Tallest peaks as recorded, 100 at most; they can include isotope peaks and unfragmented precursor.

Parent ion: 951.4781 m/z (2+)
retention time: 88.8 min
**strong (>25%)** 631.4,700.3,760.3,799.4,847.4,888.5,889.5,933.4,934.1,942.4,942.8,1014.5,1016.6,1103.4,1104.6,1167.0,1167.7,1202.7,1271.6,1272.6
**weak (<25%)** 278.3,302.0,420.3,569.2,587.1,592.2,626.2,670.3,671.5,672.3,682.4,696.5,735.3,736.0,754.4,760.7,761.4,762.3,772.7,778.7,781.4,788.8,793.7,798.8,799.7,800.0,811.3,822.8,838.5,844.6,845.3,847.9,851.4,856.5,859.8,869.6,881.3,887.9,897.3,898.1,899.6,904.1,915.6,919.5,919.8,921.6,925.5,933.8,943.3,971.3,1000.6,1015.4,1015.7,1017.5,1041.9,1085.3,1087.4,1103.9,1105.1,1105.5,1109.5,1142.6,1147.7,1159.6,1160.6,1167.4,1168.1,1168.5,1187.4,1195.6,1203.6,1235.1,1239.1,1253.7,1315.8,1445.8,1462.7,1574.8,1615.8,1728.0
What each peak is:
  569.2 b(5)-H2O
  631.4 y(5)
  672.3 a(6)
  700.3 b(6)
  760.3 y(6)
  781.4 b(7)-H2O
  799.4 b(7)
  851.4 y(15)^2
  888.5 y(7)
  889.5 y(7) 13C
  925.5 b(9)-H2O
  942.4 precursor-H2O^2
  1014.5 b(10)
  1015.4 b(10) 13C
  1016.6 y(9)
  1017.5 y(9) 13C
  1103.4 y(10)
  1142.6 b(11)
  1202.7 y(11)
  1203.6 y(11) 13C
  1271.6 b(12)
  1272.6 b(12) 13C
  1315.8 y(12)
  1728.0 b(16)
Likeliest peptide: EAEQEIVSGAQEPFVIR
Assignment confidence: 0.99
Formula: C83H132N22O29; Error: -6.0 ppm; From protein: PH domain-containing protein (AB1Y20_011736, A0AB34IHD9); Residues: 220-236; Protein's organism: Prymnesium parvum; Neutral mass: 1900.942 Da; Order not fixed by the main ion series: E1-A2, E3-E5, G9-A10, P13-I16

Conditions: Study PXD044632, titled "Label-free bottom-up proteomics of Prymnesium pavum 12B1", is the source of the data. The sample analysed here came from Prymnesium parvum. Experimental condition: strain: 12B1; material: lyophilized cell pellet; extract: tryptic peptides (urea/SDS lysate). Digestion enzyme: trypsin. The instrument was Orbitrap Fusion, and the fragmentation method was CID. Expect fragment mass errors of up to 0.5 m/z.